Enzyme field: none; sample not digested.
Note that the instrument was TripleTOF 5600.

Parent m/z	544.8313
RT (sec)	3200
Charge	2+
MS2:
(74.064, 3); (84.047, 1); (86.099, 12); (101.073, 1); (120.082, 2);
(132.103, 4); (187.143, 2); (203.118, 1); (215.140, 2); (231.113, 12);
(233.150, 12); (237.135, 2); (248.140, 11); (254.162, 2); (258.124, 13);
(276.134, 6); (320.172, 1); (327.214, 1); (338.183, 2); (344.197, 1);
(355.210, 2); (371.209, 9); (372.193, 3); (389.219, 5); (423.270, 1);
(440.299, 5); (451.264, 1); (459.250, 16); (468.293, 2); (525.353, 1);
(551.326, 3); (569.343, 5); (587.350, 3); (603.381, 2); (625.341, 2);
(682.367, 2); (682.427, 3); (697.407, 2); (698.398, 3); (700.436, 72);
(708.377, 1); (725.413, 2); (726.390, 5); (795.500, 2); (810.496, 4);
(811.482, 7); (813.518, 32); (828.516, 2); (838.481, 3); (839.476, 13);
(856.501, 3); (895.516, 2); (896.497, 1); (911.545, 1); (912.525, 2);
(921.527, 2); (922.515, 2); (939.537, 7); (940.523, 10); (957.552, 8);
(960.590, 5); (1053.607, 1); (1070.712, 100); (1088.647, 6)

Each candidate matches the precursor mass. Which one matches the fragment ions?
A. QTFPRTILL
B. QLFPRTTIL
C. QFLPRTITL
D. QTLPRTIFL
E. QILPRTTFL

Answer C: QFLPRTITL. Looking at matched b and y ions, we get 3 for A, 6 for B, 10 for C, 5 for D and 4 for E.

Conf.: firm
Interpreted peaks:
120.082,immonium F
132.103,y1
215.140,y2-H2O
233.150,y2
248.140,a2
254.162,PR internal
258.124,b2-H2O
276.134,b2
355.210,PRT internal
371.209,b3-H2O
372.193,b3-NH3
389.219,b3
468.293,LPRT internal
569.343,PRTIT internal
603.381,y5
625.341,b5-NH3
682.427,y6-H2O
700.436,y6
725.413,b6-H2O
726.390,b6-NH3
795.500,y7-H2O
813.518,y7
839.476,b7-NH3
856.501,b7
939.537,b8-H2O
940.523,b8-NH3
957.552,b8
960.590,y8
1088.647,parent